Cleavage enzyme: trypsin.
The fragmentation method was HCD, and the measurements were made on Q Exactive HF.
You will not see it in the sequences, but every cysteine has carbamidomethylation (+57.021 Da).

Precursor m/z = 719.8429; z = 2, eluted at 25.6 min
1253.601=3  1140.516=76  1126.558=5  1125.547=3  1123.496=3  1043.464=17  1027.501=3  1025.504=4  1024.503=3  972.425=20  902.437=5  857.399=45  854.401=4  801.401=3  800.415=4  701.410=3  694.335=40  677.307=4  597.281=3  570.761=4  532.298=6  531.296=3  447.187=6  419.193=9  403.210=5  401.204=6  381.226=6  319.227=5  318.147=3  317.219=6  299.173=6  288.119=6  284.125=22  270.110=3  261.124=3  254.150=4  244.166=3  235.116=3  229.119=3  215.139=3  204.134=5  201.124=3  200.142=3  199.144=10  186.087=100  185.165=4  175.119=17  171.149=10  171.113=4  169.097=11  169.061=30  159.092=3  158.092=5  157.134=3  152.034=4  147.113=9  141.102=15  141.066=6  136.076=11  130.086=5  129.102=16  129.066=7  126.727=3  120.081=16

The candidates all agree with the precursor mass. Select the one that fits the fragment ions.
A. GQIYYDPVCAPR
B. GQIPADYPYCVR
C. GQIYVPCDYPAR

Answer: B (GQIPADYPYCVR). For the b and y ions, the match counts are 6 for A, 11 for B and 6 for C.

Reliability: confident
Identified fragments: 136.076 [immonium Y], 141.102 [int. PA-CO], 158.092 [a2], 169.061 [b2-NH3], 169.097 [int. PA], 175.119 [y1], 186.087 [b2], 261.124 [int. YP], 284.125 [int. PAD], 299.173 [b3], 447.187 [int. PADY], 570.761 [y9++], 597.281 [y4], 677.307 [y5-NH3], 694.335 [y5], 857.399 [y6], 972.425 [y7], 1043.464 [y8], 1123.496 [y9-NH3], 1140.516 [y9], 1253.601 [y10]